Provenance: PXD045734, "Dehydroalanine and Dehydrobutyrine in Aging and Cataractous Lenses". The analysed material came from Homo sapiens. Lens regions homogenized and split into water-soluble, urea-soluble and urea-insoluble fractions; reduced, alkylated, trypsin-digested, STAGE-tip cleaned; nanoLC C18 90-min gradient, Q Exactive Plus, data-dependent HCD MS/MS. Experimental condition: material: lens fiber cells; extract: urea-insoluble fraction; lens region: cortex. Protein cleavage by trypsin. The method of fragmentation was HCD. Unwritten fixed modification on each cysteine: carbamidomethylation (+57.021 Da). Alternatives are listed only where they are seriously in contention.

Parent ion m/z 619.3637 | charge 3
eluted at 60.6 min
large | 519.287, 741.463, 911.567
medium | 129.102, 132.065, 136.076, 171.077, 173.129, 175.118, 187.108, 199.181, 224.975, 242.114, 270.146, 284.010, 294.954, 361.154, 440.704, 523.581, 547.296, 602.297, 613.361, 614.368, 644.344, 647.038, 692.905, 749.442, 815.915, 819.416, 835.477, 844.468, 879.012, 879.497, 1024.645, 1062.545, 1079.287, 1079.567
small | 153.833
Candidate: VSTALSCLLGLPLRVQ(deam)K [85%] or another sequence or form [15%]
Molecular formula: C82H146N22O24S | Monoisotopic mass: 1855.0601 Da | Share of listed intensity explained: 52% | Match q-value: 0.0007 | Protein's organism: Homo sapiens | Observed mass: 1855.069 Da | Stretches of unproven order: T3-A4, S6-L8, G10-L11, P12-K17
Peak identities: 741.463 (y6), 911.567 (y8), 1024.645 (y9), 692.905 (y12^2), 749.442 (y13^2), 835.477 (y15^2), 879.012 (y16^2), 187.108 (b2), 129.102 (y1-H2O), 270.146 (b3-H2O), 613.361 (parent-H2O^3), 361.154 (internal LSC)